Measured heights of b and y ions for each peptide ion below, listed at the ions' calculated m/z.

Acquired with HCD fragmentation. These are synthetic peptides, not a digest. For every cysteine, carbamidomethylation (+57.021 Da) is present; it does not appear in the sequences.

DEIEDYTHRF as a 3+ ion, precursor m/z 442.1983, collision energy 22
BEGIN PEAKS
166.086; 90 [y1]
245.077; 310 [b2]
280.651; 10 [y4²⁺]
322.187; 20 [y2]
358.161; 40 [b3]
362.182; 50 [y5²⁺]
419.696; 120 [y6²⁺]
459.246; 40 [y3]
484.217; 440 [y7²⁺]
540.759; 999 [y8²⁺]
560.294; 80 [y4]
605.280; 50 [y9²⁺]
723.357; 30 [y5]
838.384; 90 [y6]
967.427; 30 [y7]
END PEAKS

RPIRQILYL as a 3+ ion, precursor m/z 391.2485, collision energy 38
BEGIN PEAKS
132.102; 440 [y1]
254.161; 60 [b2]
262.177; 470 [b4²⁺]
295.165; 80 [y2]
326.206; 999 [b5²⁺]
367.245; 140 [b3]
382.748; 500 [b6²⁺]
439.290; 200 [b7²⁺]
520.822; 10 [b8²⁺]
523.346; 160 [b4]
651.405; 40 [b5]
764.489; 100 [b6]
877.573; 50 [b7]
END PEAKS

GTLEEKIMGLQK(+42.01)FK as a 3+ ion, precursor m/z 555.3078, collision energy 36
BEGIN PEAKS
147.113; 140 [y1]
159.076; 200 [b2]
272.160; 10 [b3]
294.181; 220 [y2]
353.218; 80 [y5²⁺]
401.203; 20 [b4]
447.249; 50 [y7²⁺]
464.287; 400 [y3]
530.246; 40 [b5]
567.839; 140 [y9²⁺]
592.345; 310 [y4]
632.360; 60 [y10²⁺]
658.341; 10 [b6]
696.881; 90 [y11²⁺]
705.429; 130 [y5]
753.423; 160 [y12²⁺]
762.451; 919 [y6]
771.425; 120 [b7]
893.491; 999 [y7]
902.465; 10 [b8]
959.487; 40 [b9]
1006.575; 450 [y8]
1134.670; 70 [y9]
1263.713; 40 [y10]
END PEAKS

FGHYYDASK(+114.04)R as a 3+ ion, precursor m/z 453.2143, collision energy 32
BEGIN PEAKS
175.119; 390 [y1]
205.097; 50 [b2]
252.648; 40 [y3²⁺]
288.167; 60 [y4²⁺]
342.156; 929 [b3]
392.158; 200 [b6²⁺]
417.257; 380 [y2]
427.677; 50 [b7²⁺]
504.289; 999 [y3]
505.219; 300 [b4]
575.326; 589 [y4]
577.273; 250 [y8²⁺]
605.784; 60 [y9²⁺]
668.283; 240 [b5]
690.353; 390 [y5]
783.310; 500 [b6]
853.416; 200 [y6]
854.347; 100 [b7]
1016.480; 160 [y7]
END PEAKS

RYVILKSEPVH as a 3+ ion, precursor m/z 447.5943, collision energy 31
BEGIN PEAKS
156.077; 999 [y1]
255.145; 40 [y2]
320.172; 30 [b2]
348.687; 70 [y6²⁺]
352.198; 350 [y3]
405.229; 20 [y7²⁺]
419.240; 250 [b3]
430.771; 60 [b7²⁺]
481.241; 20 [y4]
495.293; 60 [b8²⁺]
532.324; 440 [b4]
543.819; 50 [b9²⁺]
568.273; 290 [y5]
593.353; 60 [b10²⁺]
645.408; 360 [b5]
696.367; 120 [y6]
773.503; 50 [b6]
809.452; 40 [y7]
989.578; 30 [b8]
END PEAKS

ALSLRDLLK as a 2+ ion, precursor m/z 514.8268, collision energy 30
BEGIN PEAKS
147.113; 679 [y1]
185.128; 470 [b2]
260.197; 210 [y2]
271.176; 50 [b5²⁺]
272.160; 60 [b3]
373.281; 240 [y3]
385.232; 40 [b7²⁺]
422.766; 220 [y7²⁺]
479.308; 180 [y8²⁺]
488.308; 40 [y4]
541.346; 40 [b5]
644.409; 80 [y5]
656.373; 460 [b6]
757.493; 70 [y6]
769.457; 579 [b7]
844.525; 699 [y7]
882.541; 999 [b8]
END PEAKS

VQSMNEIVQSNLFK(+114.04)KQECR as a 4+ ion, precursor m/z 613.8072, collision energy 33
BEGIN PEAKS
175.119; 160 [y1]
228.134; 320 [b2]
315.166; 130 [b3]
335.150; 240 [y2]
464.192; 110 [y3]
555.280; 250 [y7²⁺]
560.250; 90 [b5]
592.251; 280 [y4]
611.822; 140 [y8²⁺]
668.843; 170 [y9²⁺]
689.292; 410 [b6]
712.359; 659 [y10²⁺]
713.354; 200 [y16³⁺]
720.346; 400 [y5]
776.388; 549 [y11²⁺]
802.376; 170 [b7]
825.923; 999 [y12²⁺]
882.465; 240 [y13²⁺]
962.484; 320 [y6]
1004.007; 110 [y15²⁺]
1109.552; 270 [y7]
END PEAKS

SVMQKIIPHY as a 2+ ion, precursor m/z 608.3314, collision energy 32
BEGIN PEAKS
182.081; 30 [y1]
187.108; 330 [b2]
318.148; 80 [b3]
319.140; 350 [y2]
385.732; 20 [y6²⁺]
416.193; 999 [y3]
446.207; 70 [b4]
449.761; 10 [y7²⁺]
515.281; 190 [y8²⁺]
517.794; 40 [b9²⁺]
529.277; 160 [y4]
564.815; 30 [y9²⁺]
574.302; 50 [b5]
642.361; 110 [y5]
687.386; 230 [b6]
770.456; 220 [y6]
800.470; 210 [b7]
897.523; 80 [b8]
898.515; 120 [y7]
1029.555; 160 [y8]
END PEAKS